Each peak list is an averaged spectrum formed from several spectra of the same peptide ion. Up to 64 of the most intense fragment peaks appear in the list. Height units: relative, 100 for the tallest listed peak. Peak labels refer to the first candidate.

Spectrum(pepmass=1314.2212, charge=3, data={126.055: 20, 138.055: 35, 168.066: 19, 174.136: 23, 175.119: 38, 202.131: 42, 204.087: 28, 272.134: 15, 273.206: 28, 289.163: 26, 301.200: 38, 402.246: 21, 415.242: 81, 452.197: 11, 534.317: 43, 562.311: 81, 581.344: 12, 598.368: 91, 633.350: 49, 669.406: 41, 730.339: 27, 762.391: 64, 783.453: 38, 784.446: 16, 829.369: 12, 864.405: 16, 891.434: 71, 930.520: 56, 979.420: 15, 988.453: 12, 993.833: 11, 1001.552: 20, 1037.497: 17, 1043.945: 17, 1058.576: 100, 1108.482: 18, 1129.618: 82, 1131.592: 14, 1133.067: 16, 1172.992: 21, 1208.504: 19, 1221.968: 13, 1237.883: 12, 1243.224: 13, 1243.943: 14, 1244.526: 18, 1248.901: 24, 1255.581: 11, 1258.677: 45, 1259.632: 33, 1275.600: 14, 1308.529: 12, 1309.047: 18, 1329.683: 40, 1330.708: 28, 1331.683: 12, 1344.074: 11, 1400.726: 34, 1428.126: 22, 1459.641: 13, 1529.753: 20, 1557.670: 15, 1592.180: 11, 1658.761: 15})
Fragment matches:
ion	m/z
y1	175.119
y2	289.163
y3	402.246
y5	598.368
y6	669.406
y7	783.453
y8	930.520
y9	1001.552
y10	1058.576
y11	1129.618
y13	1329.683
y14	1400.726
b1	202.131
b2	301.200
b3	415.242
b4	562.311
b5	633.350
b6	762.391
b7	891.434
b12	1557.670
y2-NH3	272.134
y5-NH3	581.344
b12-H3PO4^2	730.339
b20-H3PO4^2	1221.968
a1	174.136
a2	273.206
a4	534.317
y7 iso1	784.446
y13 iso1	1330.708
Best candidate: (itraq4)-GVNFAEEPMRS(ph)DS(ph)ENGEEEEAAEAGAFNAPVINR 99%
Matched intensity: 67%
Backbone bonds with an ion: 20 of 33

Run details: Source organism: Mus musculus. Ion dissociation was performed by HCD.